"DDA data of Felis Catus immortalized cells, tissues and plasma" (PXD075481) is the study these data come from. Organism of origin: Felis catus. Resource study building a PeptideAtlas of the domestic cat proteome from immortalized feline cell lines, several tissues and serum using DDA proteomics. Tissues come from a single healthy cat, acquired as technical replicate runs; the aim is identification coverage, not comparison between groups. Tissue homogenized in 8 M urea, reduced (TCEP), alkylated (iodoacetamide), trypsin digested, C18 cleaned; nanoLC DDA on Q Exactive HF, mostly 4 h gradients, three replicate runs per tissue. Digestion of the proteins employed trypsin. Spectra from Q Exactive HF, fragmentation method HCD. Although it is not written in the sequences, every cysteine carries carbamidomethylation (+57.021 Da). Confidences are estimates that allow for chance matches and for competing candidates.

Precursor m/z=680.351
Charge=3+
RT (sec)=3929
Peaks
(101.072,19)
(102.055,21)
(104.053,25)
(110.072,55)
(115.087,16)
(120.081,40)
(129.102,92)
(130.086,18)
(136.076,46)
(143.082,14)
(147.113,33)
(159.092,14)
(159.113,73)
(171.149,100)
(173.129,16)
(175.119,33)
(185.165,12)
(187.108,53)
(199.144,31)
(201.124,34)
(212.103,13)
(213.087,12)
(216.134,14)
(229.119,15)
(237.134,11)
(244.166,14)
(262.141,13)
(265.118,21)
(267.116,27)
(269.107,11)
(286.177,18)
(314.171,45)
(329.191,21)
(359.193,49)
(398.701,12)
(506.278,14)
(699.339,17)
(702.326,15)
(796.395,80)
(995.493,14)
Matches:
1. AASISSVSLEVAQPGPSEGPR: highly likely
Mods: none
Calculated monoisotopic mass: 2038.0331 Da
Intensity explained: 22%
Species: Felis catus
Residues whose order the peaks leave open: S3-V11, A12-Q13, G15-E18, G19-P20
Interpreted peaks:
- immonium Q, 101.072
- immonium E, 102.055
- a2, 115.087
- b2, 143.082
- y1, 175.119
- b3-H2O, 212.103
- y3, 329.191
- y8^2+, 398.701
- y7, 699.339
- y8, 796.395
- y10, 995.493